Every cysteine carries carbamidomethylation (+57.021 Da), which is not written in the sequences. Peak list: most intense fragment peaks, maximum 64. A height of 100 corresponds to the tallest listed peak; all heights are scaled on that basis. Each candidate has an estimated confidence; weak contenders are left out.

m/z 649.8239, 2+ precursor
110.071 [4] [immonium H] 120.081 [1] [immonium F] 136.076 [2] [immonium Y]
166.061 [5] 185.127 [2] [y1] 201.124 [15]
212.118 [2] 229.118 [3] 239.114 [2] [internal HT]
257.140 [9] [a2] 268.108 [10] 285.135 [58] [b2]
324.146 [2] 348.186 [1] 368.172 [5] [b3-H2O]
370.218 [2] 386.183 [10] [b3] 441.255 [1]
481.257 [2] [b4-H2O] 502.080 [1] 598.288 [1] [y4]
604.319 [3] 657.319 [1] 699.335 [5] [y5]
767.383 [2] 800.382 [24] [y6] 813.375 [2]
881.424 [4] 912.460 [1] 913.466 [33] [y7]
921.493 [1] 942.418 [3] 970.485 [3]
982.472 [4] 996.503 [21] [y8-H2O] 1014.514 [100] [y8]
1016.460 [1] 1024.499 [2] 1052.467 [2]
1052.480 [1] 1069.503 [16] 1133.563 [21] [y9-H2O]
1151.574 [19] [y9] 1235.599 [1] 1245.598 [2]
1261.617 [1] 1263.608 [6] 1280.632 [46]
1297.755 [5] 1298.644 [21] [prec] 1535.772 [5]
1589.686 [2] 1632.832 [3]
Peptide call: FHTITTSYYR[+10.0083] [0.99]
Chemical formula: C54[13C]6H85N11[15N]4O17
Precursor mass error: +0.1 ppm
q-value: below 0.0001
Measured neutral mass: 1297.633 Da
Order not shown by the fragments: S7-Y9

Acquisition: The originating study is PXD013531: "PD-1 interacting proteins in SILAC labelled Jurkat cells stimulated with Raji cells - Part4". Source species: Homo sapiens. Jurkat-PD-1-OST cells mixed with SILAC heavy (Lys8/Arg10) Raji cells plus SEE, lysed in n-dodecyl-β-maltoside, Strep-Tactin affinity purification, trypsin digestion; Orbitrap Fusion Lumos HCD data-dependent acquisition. Experimental condition: strain: Jurkat T cells with heavy-labelled Raji B cells; material: PD-1-OST affinity-purified complexes from cell lysate; extract: Strep-Tactin affinity purification. Proteins were subjected to digestion with trypsin. Measured on Orbitrap Fusion Lumos. Fragments with a clear isotope pattern were recalculated as singly charged ions.